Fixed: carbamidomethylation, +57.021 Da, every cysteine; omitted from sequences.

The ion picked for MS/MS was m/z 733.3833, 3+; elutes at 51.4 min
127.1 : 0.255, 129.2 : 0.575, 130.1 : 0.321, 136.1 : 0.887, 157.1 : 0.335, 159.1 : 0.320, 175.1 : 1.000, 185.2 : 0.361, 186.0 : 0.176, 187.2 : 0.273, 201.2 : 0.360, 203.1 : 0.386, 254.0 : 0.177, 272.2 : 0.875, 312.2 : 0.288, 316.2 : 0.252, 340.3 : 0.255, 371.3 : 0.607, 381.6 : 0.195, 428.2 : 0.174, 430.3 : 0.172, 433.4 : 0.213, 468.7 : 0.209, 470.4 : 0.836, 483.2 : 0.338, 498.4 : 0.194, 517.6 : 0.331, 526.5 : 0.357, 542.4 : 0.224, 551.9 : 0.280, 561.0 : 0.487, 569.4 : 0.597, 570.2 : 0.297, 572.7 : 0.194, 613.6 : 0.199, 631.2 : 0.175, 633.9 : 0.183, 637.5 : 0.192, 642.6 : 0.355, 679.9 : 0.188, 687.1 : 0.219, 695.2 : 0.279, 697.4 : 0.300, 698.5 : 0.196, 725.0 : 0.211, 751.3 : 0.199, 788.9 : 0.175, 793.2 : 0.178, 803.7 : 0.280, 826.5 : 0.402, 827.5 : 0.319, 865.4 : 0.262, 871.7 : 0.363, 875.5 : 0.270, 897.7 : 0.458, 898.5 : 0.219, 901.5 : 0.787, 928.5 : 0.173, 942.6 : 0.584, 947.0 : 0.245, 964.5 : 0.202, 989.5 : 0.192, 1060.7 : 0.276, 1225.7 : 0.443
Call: GTVHHYLGVSSYAEQVVVPR
Posterior probability: 99%
Modified residues: none; Calculated mass: 2197.1280 Da; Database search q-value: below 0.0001; Organism: Mycolicibacterium smegmatis; Observed mass: 2197.128 Da; Order taken from the database: G1-T2, V3-G8
Explained peaks: 175.1 is y1, 272.2 is y2, 371.3 is y3, 470.4 is y4, 569.4 is y5, 697.4 is y6, 826.5 is y7, 897.7 is y8, 1060.7 is y9, 159.1 is b2, 865.4 is b8, 433.4 is b8++, 964.5 is b9, 526.5 is b10++, 751.3 is b14++, 157.1 is y1-H2O, 561.0 is b11-H2O++, 687.1 is b13++ or y13-H2O++, 136.1 is immonium Y, 570.2 is y5 M+1, 898.5 is y8 M+1

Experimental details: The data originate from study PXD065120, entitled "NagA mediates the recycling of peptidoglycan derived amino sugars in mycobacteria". The origin of the sample is Mycolicibacterium smegmatis. Experimental condition: material: whole cells; medium: Middlebrook 7H9; time: mid-exponential phase (OD600 0.8); genotype: wild type. Enzyme: trypsin. Spectra from Orbitrap Fusion. Fragment masses are of low resolution, good to about 0.5 m/z.